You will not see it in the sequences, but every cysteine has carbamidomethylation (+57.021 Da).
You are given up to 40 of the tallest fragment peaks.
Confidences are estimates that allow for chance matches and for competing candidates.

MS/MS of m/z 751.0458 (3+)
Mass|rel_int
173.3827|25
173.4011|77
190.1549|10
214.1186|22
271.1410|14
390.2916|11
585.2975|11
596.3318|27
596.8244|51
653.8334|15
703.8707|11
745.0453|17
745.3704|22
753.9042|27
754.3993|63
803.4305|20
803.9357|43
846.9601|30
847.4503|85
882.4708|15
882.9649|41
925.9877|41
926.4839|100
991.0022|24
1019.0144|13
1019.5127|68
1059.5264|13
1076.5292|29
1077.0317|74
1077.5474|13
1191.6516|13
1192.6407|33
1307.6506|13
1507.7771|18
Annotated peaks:
* 1192.6407 = y10
* 596.8244 = y10^2
* 1307.6506 = y11 +D
* 703.8707 = y12^2 +V
* 1507.7771 = y13 +T
* 754.3993 = y13^2
* 803.9357 = y14^2 +V
* 847.4503 = y15^2 +S
* 882.9649 = y16^2 +A
* 926.4839 = y17^2 +S
* 991.0022 = y18^2 +E
* 1019.5127 = y19^2 +G
* 1076.5292 = y20^2 +N
* 214.1186 = b2 +VN
* 271.1410 = b3 +G
* 745.0453 = precursor-H2O^3
* 745.3704 = precursor-NH3^3
Proposed sequence: VNGESASVTVDPAHEIVQ(deam)IQ(deam)R
Assignment confidence: probable
Monoisotopic mass: 2250.1128 Da
Error: +1.2 ppm
Backbone bonds with an ion: 11 of 20
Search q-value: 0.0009
Protein match: Aminopeptidase (pepN, A0A0D8FXE1)
Species: Ferrimicrobium acidiphilum
Precursor neutral mass: 2250.116 Da

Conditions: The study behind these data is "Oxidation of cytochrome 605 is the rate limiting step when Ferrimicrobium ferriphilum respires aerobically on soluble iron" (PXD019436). Sampled organism(s): Ferrimicrobium acidiphilum DSM 19497. Sample details: run type: fraction series; strain: DSM 19497; material: cells; fraction: basic reverse phase fraction 05. Proteolysis: trypsin. Recorded with HCD fragmentation (instrument: Orbitrap Fusion).